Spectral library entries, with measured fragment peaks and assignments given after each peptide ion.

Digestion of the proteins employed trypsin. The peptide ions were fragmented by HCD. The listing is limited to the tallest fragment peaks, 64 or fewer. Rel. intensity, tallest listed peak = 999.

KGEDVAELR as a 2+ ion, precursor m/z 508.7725
101.107 16 a1
125.107 18
129.102 159
142.123 77
145.097 52
147.113 12
152.107 43
155.081 19
158.092 12 y1-NH3
169.097 12 b2-NH3
169.133 37
173.092 64
175.119 80 y1
178.320 22
186.124 19 b2
187.144 267
197.128 183
215.139 174
231.097 18
246.156 20
256.129 12 b5-H2O++
268.165 100
271.176 15 y2-NH3
274.140 12
284.124 14
288.203 140 y2
298.140 12 b3-NH3
315.166 19 b3
317.193 35
358.172 27
367.177 30
369.213 11
388.230 163
393.691 76
413.167 19 b4-NH3
417.245 13 y3
430.193 37 b4
436.199 13
444.214 95
488.283 74 y4
491.751 16
499.766 24 parent-H2O++
500.259 133 parent-NH3++
503.257 210
529.261 18 b5
587.351 112 y5
600.298 13 b6
614.289 19
632.299 261
702.377 88 y6
715.336 16
729.341 48 b7
733.347 502
741.424 13
747.350 15
786.373 69
804.384 999
831.420 87 y7
870.467 13
887.420 57
888.441 441 y8
898.424 17
905.431 309
915.416 73
ID confidence: confident

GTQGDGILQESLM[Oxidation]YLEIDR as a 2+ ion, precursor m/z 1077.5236
175.119 246 y1
178.316 575
178.323 130
244.129 51
269.124 82 b3-H2O
290.145 185 y2
301.114 97 int QGD
341.109 77
403.229 206 y3
408.188 51
426.198 143
441.172 78 b5-H2O
454.193 109
459.183 152 b5
498.194 93 b6-H2O
516.205 53 b6
527.245 52
532.272 317 y4
583.282 101
584.266 51
593.267 94
594.252 78
601.293 142 a7
611.278 345 b7-H2O
629.288 197 b7
645.355 261 y5
706.351 67
707.337 48
714.378 54 a8
724.361 177 b8-H2O
742.372 72 b8
808.419 281 y6
886.437 48
891.455 133 y7-CH4SO
955.454 232 y7
981.466 50 b10-H2O
989.979 50 y17-NH3++
999.474 56 b10
1004.541 99 y8-CH4SO
1046.500 58
1068.535 167 y8
1069.014 54 parent-NH3++
1091.571 280 y9-CH4SO
1155.570 560 y9
1220.613 320 y10-CH4SO
1266.601 66 y10-H2O
1284.610 617 y10
1331.649 105
1348.672 442 y11-CH4SO
1359.681 71
1394.662 101 y11-H2O
1395.650 134 y11-NH3
1412.670 809 y11
1461.755 729 y12-CH4SO
1490.716 54
1507.744 53 y12-H2O
1508.741 58 y12-NH3
1525.752 999 y12
1631.859 124 y14-CH4SO
1638.835 81 y13
1695.858 212 y14
1803.911 86 y16-CH4SO
1810.885 65 y15
1867.907 107 y16
ID confidence: confident